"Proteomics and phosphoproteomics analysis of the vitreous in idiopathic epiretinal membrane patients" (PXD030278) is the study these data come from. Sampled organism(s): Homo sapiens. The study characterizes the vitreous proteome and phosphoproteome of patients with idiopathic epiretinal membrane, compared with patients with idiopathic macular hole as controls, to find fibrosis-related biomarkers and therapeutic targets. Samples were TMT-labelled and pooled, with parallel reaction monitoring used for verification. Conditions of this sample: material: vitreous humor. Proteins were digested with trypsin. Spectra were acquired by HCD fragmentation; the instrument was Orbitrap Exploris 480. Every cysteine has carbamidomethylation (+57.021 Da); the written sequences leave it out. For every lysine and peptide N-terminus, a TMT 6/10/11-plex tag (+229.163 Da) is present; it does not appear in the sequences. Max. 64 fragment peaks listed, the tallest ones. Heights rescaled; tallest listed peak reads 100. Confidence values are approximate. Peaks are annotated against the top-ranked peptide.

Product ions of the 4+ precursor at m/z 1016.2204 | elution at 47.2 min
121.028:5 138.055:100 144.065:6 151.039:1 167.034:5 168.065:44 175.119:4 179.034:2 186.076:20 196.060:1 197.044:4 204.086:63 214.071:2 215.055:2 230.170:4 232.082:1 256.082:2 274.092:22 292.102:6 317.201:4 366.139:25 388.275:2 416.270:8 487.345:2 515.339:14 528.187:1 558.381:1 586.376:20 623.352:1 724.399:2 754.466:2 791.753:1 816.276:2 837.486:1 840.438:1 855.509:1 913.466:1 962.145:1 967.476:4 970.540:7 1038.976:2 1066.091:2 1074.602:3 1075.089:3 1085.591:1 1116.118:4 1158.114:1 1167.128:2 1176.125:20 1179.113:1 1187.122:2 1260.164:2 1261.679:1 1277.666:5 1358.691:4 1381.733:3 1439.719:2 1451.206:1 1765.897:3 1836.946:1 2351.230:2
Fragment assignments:
175.119	y1 +R
623.352	y5
724.399	y6 +T
837.486	y7 +L
317.201	b1 +S
416.270	b2 +V
515.339	b3 +V
586.376	b4 +A
754.466	b6 +PA
855.509	b7 +T
970.540	b8 +D
388.275	a2
487.345	a3
558.381	a4
138.055	HexNAc fragment
144.065	HexNAc fragment
168.065	HexNAc-2H2O
186.076	HexNAc-H2O
204.086	HexNAc
274.092	NeuAc-H2O
292.102	NeuAc
366.139	HexHexNAc
528.187	Hex2HexNAc
1074.602	Y0++
1176.125	Y1++
1277.666	Y2++
1358.691	Y3++
1439.719	Y4++
230.170	intact tag
Match: SVVAPATDGGLN[+1913.6770]LTSTFLR
Reliability: 90%
Could also be: nothing close
Elemental formula: C165[13C]4H278N29[15N]O83; Error: -0.9 ppm; Matched intensity: 85%; Bond coverage: 11 of 18; Protein: Prostaglandin-H2 D-isomerase (PTGDS, P41222); Protein's organism: Homo sapiens